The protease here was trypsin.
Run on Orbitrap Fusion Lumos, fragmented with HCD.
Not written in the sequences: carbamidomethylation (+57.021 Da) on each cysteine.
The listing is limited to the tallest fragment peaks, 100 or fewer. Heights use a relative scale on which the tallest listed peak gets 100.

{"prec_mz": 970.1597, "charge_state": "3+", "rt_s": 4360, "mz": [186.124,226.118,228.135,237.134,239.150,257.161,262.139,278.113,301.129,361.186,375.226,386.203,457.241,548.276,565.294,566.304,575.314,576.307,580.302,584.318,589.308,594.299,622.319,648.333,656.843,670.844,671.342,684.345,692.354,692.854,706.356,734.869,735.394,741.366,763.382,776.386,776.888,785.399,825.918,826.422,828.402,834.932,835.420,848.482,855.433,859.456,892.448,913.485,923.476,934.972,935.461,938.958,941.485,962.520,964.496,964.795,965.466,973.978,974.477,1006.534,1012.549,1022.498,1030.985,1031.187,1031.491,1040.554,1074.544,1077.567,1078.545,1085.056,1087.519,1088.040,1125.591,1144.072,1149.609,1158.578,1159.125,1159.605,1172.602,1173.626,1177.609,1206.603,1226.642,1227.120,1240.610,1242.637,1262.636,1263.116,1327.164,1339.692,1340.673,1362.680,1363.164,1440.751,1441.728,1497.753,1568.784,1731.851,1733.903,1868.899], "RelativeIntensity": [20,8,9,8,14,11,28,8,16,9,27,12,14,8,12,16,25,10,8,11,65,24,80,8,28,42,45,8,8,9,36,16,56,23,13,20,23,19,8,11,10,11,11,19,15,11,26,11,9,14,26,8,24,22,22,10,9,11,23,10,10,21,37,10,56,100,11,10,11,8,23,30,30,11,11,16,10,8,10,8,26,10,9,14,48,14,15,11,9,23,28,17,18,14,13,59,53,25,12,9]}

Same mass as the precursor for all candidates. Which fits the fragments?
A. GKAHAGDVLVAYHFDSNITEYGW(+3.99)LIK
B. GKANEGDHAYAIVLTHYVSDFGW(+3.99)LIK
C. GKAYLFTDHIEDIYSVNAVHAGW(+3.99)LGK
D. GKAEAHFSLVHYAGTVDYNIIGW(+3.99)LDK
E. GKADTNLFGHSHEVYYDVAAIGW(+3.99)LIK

GKAEAHFSLVHYAGTVDYNIIGW(+3.99)LDK, labeled D. Ion types: b and y; matched: 2 for A, 2 for B, 3 for C, 40 for D and 2 for E.

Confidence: strong, 90%
Fragment ions:
b2 186.12
int(NI) 228.14
int(VH) 237.13
b3-H2O 239.15
b3 257.16
y2 262.14
int(YN) 278.11
int(HY) 301.13
int(IGW(+3.99)) 361.19
y3 375.23
b4 386.20
b5 457.24
y4-NH3 548.28
y4 565.29
a6 566.30
b11-H2O²⁺ 580.30
b11²⁺ 589.31
b6 594.30
y5 622.32
b12²⁺ 670.84
b12²⁺ iso1 671.34
b13²⁺ 706.36
b14²⁺ 734.87
y6 735.39
b7 741.37
b15-H2O²⁺ 776.39
b15-NH3²⁺ 776.89
b15²⁺ 785.40
b16-H2O²⁺ 825.92
b16-NH3²⁺ 826.42
b8 828.40
b16²⁺ 834.93
y7 848.48
b17²⁺ 892.45
a9 913.49
b9-H2O 923.48
y16²⁺ 934.97
b9 941.49
y8 962.52
parent-NH3³⁺ 964.50
b18-NH3²⁺ 965.47
b18²⁺ 973.98
b18²⁺ iso1 974.48
b19-NH3²⁺ 1022.50
b19²⁺ 1030.99
b19²⁺ iso1 1031.49
b10 1040.55
b20-H2O²⁺ 1078.55
b20²⁺ 1087.52
y9 1125.59
b21²⁺ 1144.07
a11 1149.61
b11-H2O 1159.61
b22²⁺ 1172.60
b11 1177.61
y21²⁺ 1226.64
y10 1240.61
y11 1339.69
b12 1340.67
y12 1440.75
y13 1497.75
y14 1568.78
y15 1731.85
y16 1868.90